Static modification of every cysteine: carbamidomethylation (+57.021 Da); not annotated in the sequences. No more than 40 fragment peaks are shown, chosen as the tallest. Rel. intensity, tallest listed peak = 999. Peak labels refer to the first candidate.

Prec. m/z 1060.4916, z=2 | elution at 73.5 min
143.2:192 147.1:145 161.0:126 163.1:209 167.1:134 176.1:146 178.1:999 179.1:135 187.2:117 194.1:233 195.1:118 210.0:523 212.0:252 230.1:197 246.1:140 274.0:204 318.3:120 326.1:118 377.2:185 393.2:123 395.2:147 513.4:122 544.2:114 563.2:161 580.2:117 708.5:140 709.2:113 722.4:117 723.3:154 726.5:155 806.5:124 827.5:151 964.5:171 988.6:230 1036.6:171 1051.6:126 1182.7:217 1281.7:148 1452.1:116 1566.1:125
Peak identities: 147.1 (y1) | 246.1 (y2) | 393.2 (y3) | 827.5 (y7) | 964.5 (y8) | 1182.7 (y10) | 1281.7 (y11) | 395.2 (b3) | 230.1 (b2-18) | 377.2 (b3-18) | 722.4 (b6-18) | 723.3 (b6-17) | 726.5 (y13(2+) or b13(2+))
Candidate: CSFCNAVVMSHGTLYFVK
Confidence: 99%
Formula: C94H142N24O26S3
Precursor mass error: -0.1 ppm
Residues whose order the peaks leave open: C1-F3, C4-V7, M9-S10, G12-Y15

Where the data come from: The protease here was trypsin. Which fragmentation method? HCD. Fragment tolerance: 0.5 m/z.